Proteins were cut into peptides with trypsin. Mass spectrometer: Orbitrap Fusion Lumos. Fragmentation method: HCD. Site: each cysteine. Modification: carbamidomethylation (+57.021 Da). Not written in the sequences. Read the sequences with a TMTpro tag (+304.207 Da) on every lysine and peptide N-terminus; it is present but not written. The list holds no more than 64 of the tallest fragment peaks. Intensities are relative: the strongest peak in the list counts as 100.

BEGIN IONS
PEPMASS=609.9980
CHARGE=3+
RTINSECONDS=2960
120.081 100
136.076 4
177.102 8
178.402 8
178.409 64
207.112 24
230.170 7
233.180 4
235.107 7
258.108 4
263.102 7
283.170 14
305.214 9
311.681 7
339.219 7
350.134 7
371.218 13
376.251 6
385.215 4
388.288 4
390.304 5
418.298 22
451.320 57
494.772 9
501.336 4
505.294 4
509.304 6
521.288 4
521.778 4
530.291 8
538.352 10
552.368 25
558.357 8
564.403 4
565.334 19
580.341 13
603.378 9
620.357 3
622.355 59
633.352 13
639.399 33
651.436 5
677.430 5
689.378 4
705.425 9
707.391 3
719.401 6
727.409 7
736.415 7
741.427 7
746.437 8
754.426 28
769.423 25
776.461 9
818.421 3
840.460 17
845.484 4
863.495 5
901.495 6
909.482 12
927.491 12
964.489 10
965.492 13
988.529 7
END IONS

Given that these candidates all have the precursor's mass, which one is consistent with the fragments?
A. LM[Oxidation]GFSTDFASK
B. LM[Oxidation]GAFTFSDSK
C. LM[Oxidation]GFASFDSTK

C fits best. Matched b and y fragment ions: 7 for A, 8 for B and 14 for C.

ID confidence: 99%
Peak annotations:
- 120.08: immonium F
- 207.11: int SF-CO
- 235.11: int SF
- 263.10: int FD
- 305.21: intact tag
- 350.13: int SFD
- 390.30: a(1)+
- 418.30: b(1)+
- 451.32: y(1)+
- 494.77: y(6)++
- 501.34: b(2)-CH4SO+
- 521.78: y(7)-NH3++
- 530.29: y(7)++
- 552.37: y(2)+
- 558.36: b(3)-CH4SO+
- 565.33: b(2)+
- 622.36: b(3)+
- 639.40: y(3)+
- 705.43: b(4)-CH4SO+
- 736.42: y(4)-H2O+
- 741.43: a(4)+
- 754.43: y(4)+
- 769.42: b(4)+
- 776.46: b(5)-CH4SO+
- 840.46: b(5)+
- 863.50: b(6)-CH4SO+
- 901.50: y(5)+
- 909.48: b(6)-H2O+
- 927.49: b(6)+
- 988.53: y(6)+